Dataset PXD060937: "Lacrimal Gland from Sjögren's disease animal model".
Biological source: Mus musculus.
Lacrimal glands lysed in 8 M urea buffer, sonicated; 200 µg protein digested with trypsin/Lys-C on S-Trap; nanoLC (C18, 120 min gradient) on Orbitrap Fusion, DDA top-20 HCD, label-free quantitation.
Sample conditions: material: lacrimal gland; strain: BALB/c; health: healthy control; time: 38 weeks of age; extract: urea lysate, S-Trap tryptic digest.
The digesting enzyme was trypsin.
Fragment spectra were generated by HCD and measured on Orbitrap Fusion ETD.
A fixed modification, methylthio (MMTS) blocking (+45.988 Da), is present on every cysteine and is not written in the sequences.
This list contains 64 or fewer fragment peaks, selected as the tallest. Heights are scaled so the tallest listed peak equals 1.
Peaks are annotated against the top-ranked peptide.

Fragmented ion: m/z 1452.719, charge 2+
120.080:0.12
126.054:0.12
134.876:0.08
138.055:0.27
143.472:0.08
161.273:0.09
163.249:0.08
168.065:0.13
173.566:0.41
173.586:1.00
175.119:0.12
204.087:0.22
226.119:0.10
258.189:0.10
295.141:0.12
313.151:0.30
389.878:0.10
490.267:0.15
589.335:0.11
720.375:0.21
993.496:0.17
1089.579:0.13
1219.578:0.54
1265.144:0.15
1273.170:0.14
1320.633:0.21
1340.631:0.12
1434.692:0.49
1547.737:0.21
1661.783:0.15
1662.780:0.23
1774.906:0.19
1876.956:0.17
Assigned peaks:
* 175.119 = y1 +R
* 490.267 = y4 +ESV
* 589.335 = y5 +V
* 720.375 = y6 +M
* 993.496 = y8 +SW
* 1219.578 = y10 +PE
* 1320.633 = y11 +T
* 1434.692 = y12 +N
* 1547.737 = y13 +L
* 1661.783 = y14 +N
* 1774.906 = y15 +L
* 1273.170 = y22^2
* 1340.631 = b12-NH3
* 226.119 = int(PQ)
* 295.141 = int(PQS-H2O)
* 313.151 = int(PQS)
* 120.080 = Imm-F
* 1662.780 = y14 isotope
Putative peptide: LDMPQSPLFTLNLNTPESWMVESVR (confidence 90%)
Modifications: none | Chemical formula: C129H202N32O40S2 | Intensity explained: 54% | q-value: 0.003 | From protein: UDP-glucose:glycoprotein glucosyltransferase 1 (Uggt1, Q6P5E4) | Position in protein: 1062-1086